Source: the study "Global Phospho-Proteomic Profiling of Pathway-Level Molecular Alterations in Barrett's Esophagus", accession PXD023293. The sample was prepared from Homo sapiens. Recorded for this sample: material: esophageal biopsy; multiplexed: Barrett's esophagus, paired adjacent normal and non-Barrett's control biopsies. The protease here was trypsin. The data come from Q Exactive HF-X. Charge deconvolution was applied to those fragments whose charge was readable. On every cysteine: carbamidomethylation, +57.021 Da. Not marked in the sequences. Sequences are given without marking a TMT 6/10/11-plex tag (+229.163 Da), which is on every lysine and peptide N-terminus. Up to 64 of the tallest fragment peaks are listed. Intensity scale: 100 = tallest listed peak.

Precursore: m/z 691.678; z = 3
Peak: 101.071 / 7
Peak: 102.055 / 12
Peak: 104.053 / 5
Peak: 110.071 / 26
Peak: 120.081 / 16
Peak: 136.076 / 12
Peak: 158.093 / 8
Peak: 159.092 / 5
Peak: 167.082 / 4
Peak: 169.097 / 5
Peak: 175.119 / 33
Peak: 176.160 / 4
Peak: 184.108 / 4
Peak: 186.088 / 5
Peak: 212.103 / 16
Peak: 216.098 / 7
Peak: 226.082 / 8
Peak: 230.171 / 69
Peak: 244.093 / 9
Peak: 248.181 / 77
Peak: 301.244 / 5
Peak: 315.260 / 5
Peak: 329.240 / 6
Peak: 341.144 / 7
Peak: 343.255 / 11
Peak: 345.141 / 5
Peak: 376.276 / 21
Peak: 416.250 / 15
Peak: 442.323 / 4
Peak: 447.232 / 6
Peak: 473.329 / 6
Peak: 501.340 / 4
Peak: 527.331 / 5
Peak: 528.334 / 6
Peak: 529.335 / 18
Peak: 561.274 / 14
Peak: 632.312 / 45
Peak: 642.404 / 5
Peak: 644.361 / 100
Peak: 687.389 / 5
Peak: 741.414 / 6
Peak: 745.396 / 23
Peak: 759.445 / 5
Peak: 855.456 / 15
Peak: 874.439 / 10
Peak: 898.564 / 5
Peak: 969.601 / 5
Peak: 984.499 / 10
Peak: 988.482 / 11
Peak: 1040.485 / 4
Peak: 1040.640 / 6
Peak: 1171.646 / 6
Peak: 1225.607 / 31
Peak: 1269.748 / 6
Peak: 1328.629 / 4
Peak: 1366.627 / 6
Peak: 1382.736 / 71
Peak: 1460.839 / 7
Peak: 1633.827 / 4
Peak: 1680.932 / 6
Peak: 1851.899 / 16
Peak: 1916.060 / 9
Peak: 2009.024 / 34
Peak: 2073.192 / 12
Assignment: WLDPNETNEIANANSR
Probability correct: 99%
Modified residues: only the fixed ones | Formula: C85[13C]4H138N25[15N]O31 | Matched intensity: 45% | Backbone bonds with an ion: 13 of 15 | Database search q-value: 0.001 | Source protein: Large ribosomal subunit protein eL19 (RPL19, P84098) | Protein's organism: Homo sapiens
Peak identities: imm(E) 102.055, y1-NH3 158.093, imm(W) 159.092, y1 175.119, whole tag 230.171, int. PNE 341.144, int. NET 345.141, b1 416.250, y4 447.232, a2 501.340, b2 529.335, y5 561.274, y6 632.312, b3 644.361, b4 741.414, y7 745.396, b5 855.456, y8 874.439, b6 984.499, y9 988.482, b9 1328.629